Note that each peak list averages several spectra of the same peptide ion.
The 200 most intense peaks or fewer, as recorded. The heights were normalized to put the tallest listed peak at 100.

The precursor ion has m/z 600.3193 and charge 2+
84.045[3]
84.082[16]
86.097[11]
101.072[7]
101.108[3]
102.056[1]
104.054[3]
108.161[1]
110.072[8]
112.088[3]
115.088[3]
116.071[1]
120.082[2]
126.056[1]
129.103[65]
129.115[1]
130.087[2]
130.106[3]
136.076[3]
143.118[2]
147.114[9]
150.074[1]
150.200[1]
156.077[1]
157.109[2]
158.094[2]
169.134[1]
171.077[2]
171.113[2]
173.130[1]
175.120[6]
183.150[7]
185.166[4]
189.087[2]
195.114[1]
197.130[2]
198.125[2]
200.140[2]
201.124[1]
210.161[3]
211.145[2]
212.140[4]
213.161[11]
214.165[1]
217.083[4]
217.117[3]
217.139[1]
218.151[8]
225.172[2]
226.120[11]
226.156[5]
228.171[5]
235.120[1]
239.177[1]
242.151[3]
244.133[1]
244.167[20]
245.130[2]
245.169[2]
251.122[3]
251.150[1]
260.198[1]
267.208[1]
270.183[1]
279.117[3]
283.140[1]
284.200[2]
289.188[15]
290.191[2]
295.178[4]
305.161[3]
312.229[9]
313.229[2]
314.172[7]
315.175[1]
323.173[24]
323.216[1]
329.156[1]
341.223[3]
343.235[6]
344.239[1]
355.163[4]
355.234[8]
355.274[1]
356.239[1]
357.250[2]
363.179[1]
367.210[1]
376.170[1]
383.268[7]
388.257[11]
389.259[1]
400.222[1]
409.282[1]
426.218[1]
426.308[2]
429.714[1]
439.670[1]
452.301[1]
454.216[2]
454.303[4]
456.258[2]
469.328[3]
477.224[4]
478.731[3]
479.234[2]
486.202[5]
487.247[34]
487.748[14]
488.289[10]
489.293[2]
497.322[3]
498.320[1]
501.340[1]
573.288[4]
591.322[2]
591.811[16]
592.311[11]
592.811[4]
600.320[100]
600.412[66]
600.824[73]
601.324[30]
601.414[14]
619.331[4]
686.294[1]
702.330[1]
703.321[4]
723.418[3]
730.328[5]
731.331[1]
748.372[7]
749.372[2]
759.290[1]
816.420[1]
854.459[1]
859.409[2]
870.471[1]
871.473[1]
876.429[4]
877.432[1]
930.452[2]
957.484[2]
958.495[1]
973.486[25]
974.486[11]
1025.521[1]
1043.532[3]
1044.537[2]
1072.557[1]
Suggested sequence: RLNIPEMNGR
ID confidence: 90%
PTMs: none
Molecular formula: C49H86N18O15S
Calculated mass: 1198.6241 Da
Matched intensity: 32%
Bonds covered: 6 of 9
Order not fixed by the main ion series: N3-I4, P5-E6, N8-G9
Annotation:
84.05	imm(E-H2O)
86.10	imm(L/I)
102.06	imm(E)
104.05	imm(M)
112.09	imm(R-NH3)
129.12	a1
157.11	y1-H2O
158.09	y1-NH3
175.12	y1
329.16	y3-NH3
367.21	b3-NH3
469.33	a4
477.22	y4
497.32	b4
498.32	b4 isotope
591.32	precursor-H2O^2+
591.81	precursor-NH3^2+
592.31	precursor-NH3^2+ isotope
592.81	precursor-NH3^2+ 2nd isotope
600.32	precursor^2+
600.82	precursor^2+ isotope
601.32	precursor^2+ 2nd isotope
686.29	y6-NH3
703.32	y6
723.42	b6
854.46	b7
930.45	y8
1025.52	b9
1043.53	y9
1044.54	y9 isotope

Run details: This one is from Escherichia coli. Fragmentation mode: HCD.